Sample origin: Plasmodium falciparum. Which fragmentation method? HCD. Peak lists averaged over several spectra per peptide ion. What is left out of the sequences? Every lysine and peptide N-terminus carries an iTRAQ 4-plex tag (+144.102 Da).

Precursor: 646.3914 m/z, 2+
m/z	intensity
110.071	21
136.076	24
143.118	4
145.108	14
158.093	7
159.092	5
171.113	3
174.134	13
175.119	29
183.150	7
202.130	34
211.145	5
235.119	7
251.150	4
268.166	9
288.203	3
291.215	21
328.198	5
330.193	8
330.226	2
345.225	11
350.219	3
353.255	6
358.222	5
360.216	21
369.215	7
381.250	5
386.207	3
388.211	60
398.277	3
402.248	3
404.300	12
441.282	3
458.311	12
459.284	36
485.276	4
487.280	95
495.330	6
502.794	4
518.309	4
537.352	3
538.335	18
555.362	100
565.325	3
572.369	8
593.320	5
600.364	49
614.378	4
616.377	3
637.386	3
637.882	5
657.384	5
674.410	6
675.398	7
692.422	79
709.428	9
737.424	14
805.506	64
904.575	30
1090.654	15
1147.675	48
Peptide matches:
1) GWVIHPLGLR | 0.99
Calculated mass: 1290.7683 Da
Backbone bonds with an ion: 9 of 9
Order taken from the database: none
Peak identities:
175.119 y1
288.203 y2
345.225 y3
458.311 y4
555.362 y5
692.422 y6
805.506 y7
904.575 y8
1090.654 y9
202.130 b1
388.211 b2
487.280 b3
600.364 b4
737.424 b5
369.215 b5^2+
502.794 b8^2+
158.093 y1-NH3
328.198 y3-NH3
441.282 y4-NH3
538.335 y5-NH3
675.398 y6-NH3
174.134 a1
360.216 a2
459.284 a3
572.369 a4
709.428 a5
637.386 parent-H2O^2+
637.882 parent-NH3^2+
143.118 int(LG-CO)
171.113 int(LG)
183.150 int(PL-CO)
211.145 int(PL)
235.119 int(HP)
251.150 int(IH)
268.166 int(PLG)
350.219 int(VIH)
381.250 int(PLGL)
110.071 Imm-H
159.092 Imm-W
145.108 tag ion